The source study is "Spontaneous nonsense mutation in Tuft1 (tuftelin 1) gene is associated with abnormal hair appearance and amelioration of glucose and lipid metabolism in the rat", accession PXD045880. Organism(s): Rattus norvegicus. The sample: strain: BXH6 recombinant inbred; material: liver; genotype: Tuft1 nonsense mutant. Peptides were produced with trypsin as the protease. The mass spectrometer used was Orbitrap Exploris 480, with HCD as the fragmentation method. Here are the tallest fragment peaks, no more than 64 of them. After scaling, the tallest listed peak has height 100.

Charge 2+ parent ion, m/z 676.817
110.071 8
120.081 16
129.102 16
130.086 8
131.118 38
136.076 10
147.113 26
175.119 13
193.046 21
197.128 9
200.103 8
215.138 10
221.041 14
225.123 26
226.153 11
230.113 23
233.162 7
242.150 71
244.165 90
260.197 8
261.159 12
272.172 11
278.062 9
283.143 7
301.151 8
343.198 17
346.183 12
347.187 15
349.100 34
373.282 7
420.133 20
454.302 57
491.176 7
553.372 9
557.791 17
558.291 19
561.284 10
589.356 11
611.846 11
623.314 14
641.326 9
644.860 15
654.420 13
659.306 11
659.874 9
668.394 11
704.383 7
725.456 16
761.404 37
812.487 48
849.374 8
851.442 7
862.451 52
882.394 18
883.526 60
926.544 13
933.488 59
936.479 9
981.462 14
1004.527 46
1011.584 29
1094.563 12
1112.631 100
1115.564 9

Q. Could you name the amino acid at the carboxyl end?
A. Lysine (K).

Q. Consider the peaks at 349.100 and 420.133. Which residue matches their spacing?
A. The distance between the peaks is 71.033, which fits the residue mass of alanine (A), 71.037.

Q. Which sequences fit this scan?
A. AC[+45.9877]QAATGDSELLK (confidence 99%)

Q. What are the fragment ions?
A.
  147.113 y1+
  260.197 y2+
  373.282 y3+
  589.356 y5+
  704.383 y6+
  761.404 y7+
  862.451 y8+
  933.488 y9+
  1004.527 y10+
  221.041 b2+
  349.100 b3+
  420.133 b4+
  491.176 b5+
  129.102 y1-H2O+
  130.086 y1-NH3+
  1115.564 y11-NH3+
  557.791 y11-H2O++
  193.046 a2+
  230.113 internal ATG
  301.151 internal AATG
  558.291 y11-H2O++ M+1
Further peaks fit a co-eluting peptide: LQTQASATVPIPK/2 at m/z 677.39, with b2+ 242.150, y2+ 244.165, b3+ 343.198, y4+ 454.302, y5+ 553.372, y6+ 654.420, y7+ 725.456, y8+ 812.487, y9+ 883.526, y10+ 1011.584, y11+ 1112.631